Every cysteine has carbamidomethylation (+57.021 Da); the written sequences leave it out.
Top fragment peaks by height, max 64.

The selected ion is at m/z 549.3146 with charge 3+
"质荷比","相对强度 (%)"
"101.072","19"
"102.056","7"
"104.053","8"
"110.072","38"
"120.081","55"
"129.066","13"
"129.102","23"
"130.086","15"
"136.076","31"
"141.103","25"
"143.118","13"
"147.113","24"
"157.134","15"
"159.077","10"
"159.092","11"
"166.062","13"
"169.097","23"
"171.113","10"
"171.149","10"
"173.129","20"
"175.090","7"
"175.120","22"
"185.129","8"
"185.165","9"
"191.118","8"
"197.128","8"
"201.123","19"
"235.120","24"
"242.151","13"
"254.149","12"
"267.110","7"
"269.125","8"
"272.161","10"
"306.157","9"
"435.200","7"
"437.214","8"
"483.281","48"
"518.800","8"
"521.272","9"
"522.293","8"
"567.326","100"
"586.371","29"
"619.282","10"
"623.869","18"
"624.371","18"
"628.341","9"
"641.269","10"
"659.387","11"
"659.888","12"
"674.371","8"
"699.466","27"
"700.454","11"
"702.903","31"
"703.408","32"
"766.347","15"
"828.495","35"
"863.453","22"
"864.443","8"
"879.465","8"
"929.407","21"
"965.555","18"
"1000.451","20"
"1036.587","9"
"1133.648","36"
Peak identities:
y1 175.120
y6 586.371
y8 828.495
y9 965.555
y9++ 483.281
y10 1036.587
y10++ 518.800
y11 1133.648
y11++ 567.326
y12++ 623.869
y13++ 659.387
y14++ 702.903
b2 129.066
b3 242.151
a2 101.072
int. ALS-H2O 254.149
int. ALS 272.161
int. PAH 306.157
int. PAHE 435.200
int. HELG 437.214
E immonium 102.056
H immonium 110.072
y12++ iso1 624.371
y13++ iso1 659.888
y14++ iso1 703.408
Sequences that fit:
1. GALSALPAHELGAAVIR: 90%
PTMs: none
Formula: C73H124N22O21
Calculated monoisotopic mass: 1644.9311 Da
Intensity explained: 49%
Cleavages seen: 10 of 16

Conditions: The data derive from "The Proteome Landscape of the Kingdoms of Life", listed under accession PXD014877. Experimental condition: organism: Gallus gallus; fraction: high-pH fraction 7. The digestion used trypsin. Fragmentation: HCD; instrument: Q Exactive.